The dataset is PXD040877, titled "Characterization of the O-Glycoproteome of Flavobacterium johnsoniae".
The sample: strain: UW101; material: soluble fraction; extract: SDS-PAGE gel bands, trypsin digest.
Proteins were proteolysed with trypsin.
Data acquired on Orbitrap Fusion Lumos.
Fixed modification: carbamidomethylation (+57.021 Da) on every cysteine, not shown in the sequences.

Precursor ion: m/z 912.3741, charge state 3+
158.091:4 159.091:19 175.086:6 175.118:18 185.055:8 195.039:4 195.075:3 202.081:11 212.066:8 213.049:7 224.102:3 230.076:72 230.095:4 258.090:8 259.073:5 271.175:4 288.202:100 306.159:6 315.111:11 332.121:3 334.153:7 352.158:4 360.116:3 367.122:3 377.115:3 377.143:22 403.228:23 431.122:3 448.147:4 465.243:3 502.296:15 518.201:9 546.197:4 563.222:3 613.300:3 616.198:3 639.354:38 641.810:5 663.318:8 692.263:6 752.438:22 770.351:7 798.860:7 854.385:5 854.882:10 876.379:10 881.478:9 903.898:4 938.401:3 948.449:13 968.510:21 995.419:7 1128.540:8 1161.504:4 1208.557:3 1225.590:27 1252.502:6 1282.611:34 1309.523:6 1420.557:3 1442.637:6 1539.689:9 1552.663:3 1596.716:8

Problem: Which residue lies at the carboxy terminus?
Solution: Arginine, i.e. R.

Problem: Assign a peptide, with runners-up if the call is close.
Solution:
1) DNFWEM(+15.99)GDQGPCGPCSEIHVDLR [secure, 99%]

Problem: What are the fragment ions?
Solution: y1+ (175.118), y2+ (288.202), y3+ (403.228), y4+ (502.296), y5+ (639.354), y6+ (752.438), y7+ (881.478), y8+ (968.510), y9+ (1128.540), y10+ (1225.590), y10++ (613.300), y11+ (1282.611), y11++ (641.810), y12+ (1442.637), y13+ (1539.689), y13++ (770.351), y14+ (1596.716), y14++ (798.860), b2+ (230.076), b3+ (377.143), b4+ (563.222), b5+ (692.263), y1-NH3+ (158.091), y2-NH3+ (271.175), y10-NH3+ (1208.557), y15-NH3++ (854.385), b2-H2O+ (212.066), b2-NH3+ (213.049), b3-NH3+ (360.116), b4-NH3+ (546.197), a2+ (202.081), internal-PC-CO (230.095), internal-PC (258.090), internal-FW-CO (306.159), internal-GPC (315.111), internal-FW (334.153), internal-HVD (352.158), internal-M(+15.99)GDQ (448.147), internal-IHVD (465.243), imm W (159.091), y15-NH3++ isotope (854.882)

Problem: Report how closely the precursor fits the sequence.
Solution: The theoretical m/z is 912.3810, which gives an error of -7.5 ppm.

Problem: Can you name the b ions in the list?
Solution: b2, b3, b4 and b5.

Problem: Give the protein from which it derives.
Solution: Alanine--tRNA ligase (alaS, A5FIP9), residues 163 to 185.

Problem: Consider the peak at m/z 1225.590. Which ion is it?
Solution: It is y10+ at m/z 1225.590: the last 10 residues (PCSEIHVDLR), charge 1+.